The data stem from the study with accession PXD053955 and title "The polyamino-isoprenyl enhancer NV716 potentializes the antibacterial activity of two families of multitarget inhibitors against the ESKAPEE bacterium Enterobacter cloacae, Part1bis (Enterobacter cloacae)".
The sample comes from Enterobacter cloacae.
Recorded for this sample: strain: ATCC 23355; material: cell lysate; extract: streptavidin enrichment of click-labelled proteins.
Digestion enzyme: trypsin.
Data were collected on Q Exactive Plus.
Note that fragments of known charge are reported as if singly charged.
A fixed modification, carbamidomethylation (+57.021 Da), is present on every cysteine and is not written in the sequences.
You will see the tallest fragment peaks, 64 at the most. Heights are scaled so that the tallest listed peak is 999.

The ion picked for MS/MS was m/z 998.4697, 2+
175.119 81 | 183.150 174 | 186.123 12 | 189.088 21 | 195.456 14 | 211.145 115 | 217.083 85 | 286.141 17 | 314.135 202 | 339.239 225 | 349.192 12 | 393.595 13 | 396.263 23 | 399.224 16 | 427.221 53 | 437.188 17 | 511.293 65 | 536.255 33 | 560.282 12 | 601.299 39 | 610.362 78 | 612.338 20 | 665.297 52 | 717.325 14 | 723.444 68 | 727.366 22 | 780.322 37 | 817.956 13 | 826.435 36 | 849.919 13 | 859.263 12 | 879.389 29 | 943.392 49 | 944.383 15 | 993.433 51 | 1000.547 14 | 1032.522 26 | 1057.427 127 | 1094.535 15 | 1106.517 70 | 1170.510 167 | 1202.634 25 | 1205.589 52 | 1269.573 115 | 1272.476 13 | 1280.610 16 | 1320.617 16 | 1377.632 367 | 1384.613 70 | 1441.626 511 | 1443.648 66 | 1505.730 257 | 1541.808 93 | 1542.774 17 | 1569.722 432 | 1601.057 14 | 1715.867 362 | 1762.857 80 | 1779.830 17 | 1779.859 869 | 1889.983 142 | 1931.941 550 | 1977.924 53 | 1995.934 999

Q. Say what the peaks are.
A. 175.119 y1; 437.188 y3; 536.255 y4; 665.297 y5; 780.322 y6; 943.392 y7; 1057.427 y8; 1170.510 y9; 1269.573 y10; 1384.613 y11; 1441.626 y12; 1569.722 y13; 1779.859 y15; 217.083 b2; 314.135 b3; 427.221 b4; 612.338 b6; 727.366 b7; 826.435 b8; 601.299 y5-64; 879.389 y7-64; 993.433 y8-64; 1106.517 y9-64; 1205.589 y10-64; 1320.617 y11-64; 1377.632 y12-64; 1505.730 y13-64; 1715.867 y15-64; 1762.857 y15-17; 1443.648 b13-17; 189.088 a2; 286.141 a3; 399.224 a4; 1995.934 precursor; 183.150 internal-PI-28; 186.123 internal-KG; 211.145 internal-PI; 339.239 internal-PIK; 396.263 internal-PIKG; 511.293 internal-PIKGD; 610.362 internal-PIKGDV

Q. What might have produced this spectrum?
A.
  SEPIKGDVLNYDEVM(+15.99)DR (0.99)

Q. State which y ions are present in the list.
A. y1, y3, y4, y5, y6, y7, y8, y9, y10, y11, y12, y13 and y15.

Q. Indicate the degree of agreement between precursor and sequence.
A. Since the calculated m/z is 998.4700, the error works out to -0.3 ppm.

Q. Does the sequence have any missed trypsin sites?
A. Cleavage did not occur after K5; the total is 1.

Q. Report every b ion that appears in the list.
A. b2, b3, b4, b6, b7 and b8.